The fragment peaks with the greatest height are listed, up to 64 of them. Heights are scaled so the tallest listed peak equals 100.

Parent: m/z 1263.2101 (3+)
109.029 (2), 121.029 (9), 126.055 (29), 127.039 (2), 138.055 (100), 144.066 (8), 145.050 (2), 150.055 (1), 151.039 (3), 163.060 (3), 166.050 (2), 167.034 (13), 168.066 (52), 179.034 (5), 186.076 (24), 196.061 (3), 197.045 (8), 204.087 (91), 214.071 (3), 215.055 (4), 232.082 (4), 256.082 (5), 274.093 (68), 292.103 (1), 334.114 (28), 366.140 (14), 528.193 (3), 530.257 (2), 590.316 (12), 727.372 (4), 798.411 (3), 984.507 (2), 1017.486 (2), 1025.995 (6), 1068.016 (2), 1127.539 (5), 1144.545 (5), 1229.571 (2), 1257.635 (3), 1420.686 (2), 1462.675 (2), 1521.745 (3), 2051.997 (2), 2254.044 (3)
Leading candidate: SSLNQTYIC(cam)SVAHPASSTK plus an N-glycan near 1737 Da; its composition is open (fairly high)
Observed mass: 3786.608 Da
Fragment annotation:
109.029 2 ?
121.029 9 ?
126.055 29 ?
127.039 2 ?
138.055 100 HexNAc fragment
144.066 8 HexNAc fragment
145.050 2 ?
150.055 1 ?
151.039 3 ?
163.060 3 ?
166.050 2 ?
167.034 13 ?
168.066 52 HexNAc-2H2O
179.034 5 ?
186.076 24 HexNAc-H2O
196.061 3 ?
197.045 8 ?
204.087 91 HexNAc
214.071 3 ?
215.055 4 ?
232.082 4 ?
256.082 5 ?
274.093 68 ?
292.103 1 ?
334.114 28 ?
366.140 14 HexHexNAc
528.193 3 Hex2HexNAc
530.257 2 b5
590.316 12 y6
727.372 4 y7
798.411 3 y8
984.507 2 y10
1017.486 2 ?
1025.995 6 Y0++
1068.016 2 ?
1127.539 5 Y1++
1144.545 5 y11
1229.571 2 ?
1257.635 3 y12
1420.686 2 y13
1462.675 2 ?
1521.745 3 y14
2051.997 2 ?
2254.044 3 Y1

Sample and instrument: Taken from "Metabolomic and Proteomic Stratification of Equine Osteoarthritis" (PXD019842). Material from Equus caballus was analysed. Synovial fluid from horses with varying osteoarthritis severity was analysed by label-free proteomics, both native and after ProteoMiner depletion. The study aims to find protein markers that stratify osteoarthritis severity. Conditions of this sample: material: synovial fluid; extract: native (no depletion). Peptides were generated by digestion with trypsin. For these measurements the instrument was Q Exactive.